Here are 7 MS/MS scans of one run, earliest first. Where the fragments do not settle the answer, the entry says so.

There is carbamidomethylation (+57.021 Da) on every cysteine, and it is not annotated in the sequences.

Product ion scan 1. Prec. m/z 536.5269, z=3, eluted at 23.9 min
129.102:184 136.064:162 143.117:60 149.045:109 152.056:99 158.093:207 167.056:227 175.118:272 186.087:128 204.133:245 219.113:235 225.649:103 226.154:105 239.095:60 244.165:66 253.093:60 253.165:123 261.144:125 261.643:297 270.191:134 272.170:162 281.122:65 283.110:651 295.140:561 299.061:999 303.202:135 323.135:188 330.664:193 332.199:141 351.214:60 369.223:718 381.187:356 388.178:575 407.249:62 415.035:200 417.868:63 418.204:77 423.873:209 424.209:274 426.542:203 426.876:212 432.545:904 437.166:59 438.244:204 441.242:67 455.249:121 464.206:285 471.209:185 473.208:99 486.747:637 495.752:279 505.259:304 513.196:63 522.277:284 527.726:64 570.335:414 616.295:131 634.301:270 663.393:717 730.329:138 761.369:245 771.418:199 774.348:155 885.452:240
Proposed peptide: IRHDS(+79.97)S(+79.97)DTS(+79.97)PPR
Posterior probability: 0.80
Other possibilities: IRHDSS(+79.97)DT(+79.97)S(+79.97)PPR (confidence 0.10); IRHDS(+79.97)SDT(+79.97)S(+79.97)PPR (confidence 0.05)
Annotated peaks (top candidate):
* 175.118 = y1 +R
* 272.170 = y2 +P
* 369.223 = y3 +P
* 270.191 = b2 +IR
* 407.249 = b3 +H
* 522.277 = b4 +D
* 261.643 = b4²⁺
* 158.093 = y1-NH3
* 351.214 = y3-H2O
* 438.244 = y4-H3PO4
* 253.165 = b2-NH3
* 437.166 = b7-H3PO4²⁺

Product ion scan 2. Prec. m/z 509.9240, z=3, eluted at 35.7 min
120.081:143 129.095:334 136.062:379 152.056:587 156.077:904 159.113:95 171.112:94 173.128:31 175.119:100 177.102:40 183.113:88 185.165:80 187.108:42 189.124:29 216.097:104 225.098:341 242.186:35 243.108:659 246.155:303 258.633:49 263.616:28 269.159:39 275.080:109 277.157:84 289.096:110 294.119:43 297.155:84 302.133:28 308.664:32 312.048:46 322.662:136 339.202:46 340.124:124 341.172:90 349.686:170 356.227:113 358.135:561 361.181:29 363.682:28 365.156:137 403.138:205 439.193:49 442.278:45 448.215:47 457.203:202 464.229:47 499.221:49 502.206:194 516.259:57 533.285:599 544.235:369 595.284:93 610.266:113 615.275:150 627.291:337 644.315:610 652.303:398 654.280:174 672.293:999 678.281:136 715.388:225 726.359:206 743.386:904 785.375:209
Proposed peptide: KLNCQVIGASVDSH
Posterior probability: 0.99
Residues the ladder does not order: K1-L2
Annotated peaks:
* 156.077 = y1 +H
* 243.108 = y2 +S
* 358.135 = y3 +D
* 457.203 = y4 +V
* 544.235 = y5 +S
* 615.275 = y6 +A
* 672.293 = y7 +G
* 785.375 = y8 +I
* 242.186 = b2 +KL
* 356.227 = b3 +N
* 516.259 = b4 +C
* 258.633 = b4²⁺
* 644.315 = b5 +Q
* 322.662 = b5²⁺
* 743.386 = b6 +V
* 225.098 = y2-H2O
* 340.124 = y3-H2O
* 439.193 = y4-H2O
* 263.616 = y5-H2O²⁺
* 654.280 = y7-H2O
* 339.202 = b3-NH3
* 627.291 = b5-NH3
* 726.359 = b6-NH3
* 363.682 = b6-NH3²⁺
* 715.388 = a6
* 159.113 = int. SV-CO
* 171.112 = int. IG
* 187.108 = int. SV
* 216.097 = int. GAS
* 275.080 = int. NC
* 289.096 = int. CQ
* 302.133 = int. SVD
* 403.138 = int. NCQ
* 502.206 = int. NCQV

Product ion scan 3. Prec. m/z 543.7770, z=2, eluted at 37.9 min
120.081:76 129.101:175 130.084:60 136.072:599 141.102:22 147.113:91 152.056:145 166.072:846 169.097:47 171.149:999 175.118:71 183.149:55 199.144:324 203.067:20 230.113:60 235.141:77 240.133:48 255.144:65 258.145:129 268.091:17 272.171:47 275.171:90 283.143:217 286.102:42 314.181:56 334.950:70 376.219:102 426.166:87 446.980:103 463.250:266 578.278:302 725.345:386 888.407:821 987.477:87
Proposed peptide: VVYFDSTQK
Posterior probability: 0.99
Residues the ladder does not order: none
Annotated peaks:
* 147.113 = y1 +K
* 275.171 = y2 +Q
* 376.219 = y3 +T
* 463.250 = y4 +S
* 578.278 = y5 +D
* 725.345 = y6 +F
* 888.407 = y7 +Y
* 987.477 = y8 +V
* 199.144 = b2 +VV
* 129.101 = y1-H2O
* 130.084 = y1-NH3
* 258.145 = y2-NH3
* 171.149 = a2
* 203.067 = int. DS
* 230.113 = int. TQ
* 426.166 = int. YFD
* 120.081 = immonium F

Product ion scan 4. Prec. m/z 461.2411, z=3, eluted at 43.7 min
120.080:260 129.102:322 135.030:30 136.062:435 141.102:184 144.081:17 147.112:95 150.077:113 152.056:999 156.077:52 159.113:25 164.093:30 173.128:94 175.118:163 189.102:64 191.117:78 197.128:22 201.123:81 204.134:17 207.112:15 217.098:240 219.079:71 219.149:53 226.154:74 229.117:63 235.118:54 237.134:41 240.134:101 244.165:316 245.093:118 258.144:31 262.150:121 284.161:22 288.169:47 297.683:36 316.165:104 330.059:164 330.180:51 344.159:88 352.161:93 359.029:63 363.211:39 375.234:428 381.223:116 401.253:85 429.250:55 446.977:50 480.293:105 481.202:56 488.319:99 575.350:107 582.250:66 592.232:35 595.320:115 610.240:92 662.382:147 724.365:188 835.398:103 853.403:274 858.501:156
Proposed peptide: S(+79.97)VEKPVSSILSR
Posterior probability: 0.99
Residues the ladder does not order: S1-K4, P5-V6
Annotated peaks:
* 175.118 = y1 +R
* 262.150 = y2 +S
* 375.234 = y3 +L
* 488.319 = y4 +I
* 575.350 = y5 +S
* 662.382 = y6 +S
* 858.501 = y8 +PV

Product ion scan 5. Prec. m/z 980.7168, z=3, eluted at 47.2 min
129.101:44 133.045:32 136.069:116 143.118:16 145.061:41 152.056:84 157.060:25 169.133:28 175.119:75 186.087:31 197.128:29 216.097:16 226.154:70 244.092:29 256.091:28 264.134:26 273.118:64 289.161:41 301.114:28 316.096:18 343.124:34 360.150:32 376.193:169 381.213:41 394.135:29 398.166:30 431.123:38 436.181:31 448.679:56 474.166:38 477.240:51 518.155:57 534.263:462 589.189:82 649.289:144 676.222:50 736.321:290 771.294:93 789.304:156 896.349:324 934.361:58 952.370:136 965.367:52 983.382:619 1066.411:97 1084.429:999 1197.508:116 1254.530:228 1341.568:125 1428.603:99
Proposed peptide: ASDSM(+15.99)DSLYSGQS(+79.97)SSSGITSCSDGTSNR
Posterior probability: 0.25
Other possibilities: ASDSM(+15.99)DS(+79.97)LYSGQSSSSGITSCSDGTSNR (confidence 0.20); ASDS(+79.97)M(+15.99)DSLYSGQSSSSGITSCSDGTSNR (confidence 0.10); ASDSM(+15.99)DSLYSGQSS(+79.97)SSGITSCSDGTSNR (confidence 0.10)
Annotated peaks (top candidate):
* 175.119 = y1 +R
* 289.161 = y2 +N
* 376.193 = y3 +S
* 477.240 = y4 +T
* 534.263 = y5 +G
* 649.289 = y6 +D
* 736.321 = y7 +S
* 896.349 = y8 +C
* 448.679 = y8²⁺
* 983.382 = y9 +S
* 1084.429 = y10 +T
* 1197.508 = y11 +I
* 1254.530 = y12 +G
* 1341.568 = y13 +S
* 1428.603 = y14 +S
* 934.361 = y18²⁺
* 360.150 = y7-NH3²⁺
* 965.367 = y9-H2O
* 1066.411 = y10-H2O
* 256.091 = b3-H2O
* 343.124 = b4-H2O
* 145.061 = int. SG
* 186.087 = int. GQ
* 273.118 = int. SGQ
* 436.181 = int. YSGQ

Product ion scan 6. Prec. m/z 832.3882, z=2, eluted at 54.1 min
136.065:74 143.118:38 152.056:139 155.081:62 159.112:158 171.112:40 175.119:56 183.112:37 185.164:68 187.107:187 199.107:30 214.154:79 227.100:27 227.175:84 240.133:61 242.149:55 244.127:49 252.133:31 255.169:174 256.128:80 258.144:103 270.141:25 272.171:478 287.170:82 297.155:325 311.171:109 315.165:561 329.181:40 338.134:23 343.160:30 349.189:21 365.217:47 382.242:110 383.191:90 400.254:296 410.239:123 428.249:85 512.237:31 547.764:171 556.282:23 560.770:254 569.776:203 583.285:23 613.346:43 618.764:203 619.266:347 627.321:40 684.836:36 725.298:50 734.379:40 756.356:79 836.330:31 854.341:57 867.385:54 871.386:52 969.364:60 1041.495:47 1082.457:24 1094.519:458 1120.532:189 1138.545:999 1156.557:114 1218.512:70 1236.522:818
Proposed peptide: SVAGIPGLDEANTS(+79.97)PR
Posterior probability: 0.95
Residues the ladder does not order: S1-V2, P6-G7, A11-S14
Annotated peaks:
* 175.119 = y1 +R
* 272.171 = y2 +P
* 725.298 = y6
* 854.341 = y7 +E
* 969.364 = y8 +D
* 1082.457 = y9 +L
* 1236.522 = y11 +PG
* 618.764 = y11²⁺
* 187.107 = b2 +SV
* 258.144 = b3 +A
* 315.165 = b4 +G
* 428.249 = b5 +I
* 556.282 = y5-H3PO4
* 627.321 = y6-H3PO4
* 756.356 = y7-H3PO4
* 836.330 = y7-H2O
* 871.386 = y8-H3PO4
* 1041.495 = y10-H3PO4
* 1138.545 = y11-H3PO4
* 1218.512 = y11-H2O
* 569.776 = y11-H3PO4²⁺
* 240.133 = b3-H2O
* 297.155 = b4-H2O
* 410.239 = b5-H2O
* 159.112 = a2
* 287.170 = a4
* 400.254 = a5
* 143.118 = int. VA-CO
* 155.081 = int. PG
* 171.112 = int. VA
* 242.149 = int. AGI
* 383.191 = int. PGLD
* 512.237 = int. PGLDE

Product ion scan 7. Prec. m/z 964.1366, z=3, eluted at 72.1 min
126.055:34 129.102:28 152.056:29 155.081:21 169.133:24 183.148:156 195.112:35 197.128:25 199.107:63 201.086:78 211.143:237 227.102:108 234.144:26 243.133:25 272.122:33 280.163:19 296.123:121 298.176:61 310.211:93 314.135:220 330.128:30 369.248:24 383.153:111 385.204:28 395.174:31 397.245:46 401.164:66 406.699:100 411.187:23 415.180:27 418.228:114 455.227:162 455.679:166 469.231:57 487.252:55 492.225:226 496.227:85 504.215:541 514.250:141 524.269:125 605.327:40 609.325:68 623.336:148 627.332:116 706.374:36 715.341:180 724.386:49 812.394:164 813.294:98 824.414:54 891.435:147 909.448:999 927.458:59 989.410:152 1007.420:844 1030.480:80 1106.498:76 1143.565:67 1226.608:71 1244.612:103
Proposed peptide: EAEALLQSMGLTPES(+79.97)PIVPPPM(+15.99)SPSSK as its M+1 isotope
Posterior probability: 0.45
Other possibilities: EAEALLQSMGLTPESPIVPPPM(+15.99)S(+79.97)PSSK as its M+1 isotope (confidence 0.40)
Annotated peaks (top candidate):
* 234.144 = y2 +SK
* 418.228 = y4 +PS
* 201.086 = b2 +EA
* 330.128 = b3 +E
* 401.164 = b4 +A
* 514.250 = b5 +L
* 627.332 = b6 +L
* 1030.480 = b10
* 1143.565 = b11 +L
* 1244.612 = b12 +T
* 129.102 = y1-H2O
* 487.252 = y5-H2O
* 383.153 = b4-H2O
* 609.325 = b6-H2O
* 824.414 = b8-H2O
* 1226.608 = b12-H2O

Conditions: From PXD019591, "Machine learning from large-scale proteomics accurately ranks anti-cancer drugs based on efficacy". The sample was prepared from Homo sapiens. Protein cleavage by trypsin. MS/MS acquired on Q Exactive Plus.